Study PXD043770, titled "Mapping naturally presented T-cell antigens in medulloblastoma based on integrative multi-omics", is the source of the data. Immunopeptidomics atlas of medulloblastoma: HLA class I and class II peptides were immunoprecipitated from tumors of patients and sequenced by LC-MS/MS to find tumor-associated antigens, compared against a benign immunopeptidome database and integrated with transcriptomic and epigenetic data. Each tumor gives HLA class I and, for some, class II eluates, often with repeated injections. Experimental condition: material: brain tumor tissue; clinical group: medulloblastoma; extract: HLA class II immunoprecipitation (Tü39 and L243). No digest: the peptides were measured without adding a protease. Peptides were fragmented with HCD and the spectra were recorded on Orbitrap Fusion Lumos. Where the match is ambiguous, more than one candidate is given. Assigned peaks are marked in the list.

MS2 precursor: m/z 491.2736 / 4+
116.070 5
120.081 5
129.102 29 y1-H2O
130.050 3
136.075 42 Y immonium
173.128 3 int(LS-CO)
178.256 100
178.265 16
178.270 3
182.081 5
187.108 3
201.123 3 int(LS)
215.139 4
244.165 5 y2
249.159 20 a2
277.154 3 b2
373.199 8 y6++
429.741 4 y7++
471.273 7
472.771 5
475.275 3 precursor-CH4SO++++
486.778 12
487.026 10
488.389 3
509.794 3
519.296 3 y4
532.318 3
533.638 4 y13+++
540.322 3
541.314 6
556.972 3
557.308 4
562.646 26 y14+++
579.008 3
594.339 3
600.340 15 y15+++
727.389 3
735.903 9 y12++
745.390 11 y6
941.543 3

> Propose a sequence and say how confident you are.
1) YLSKNQLKELPEKM[Oxidation]PK (0.99)

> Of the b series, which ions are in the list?
b2.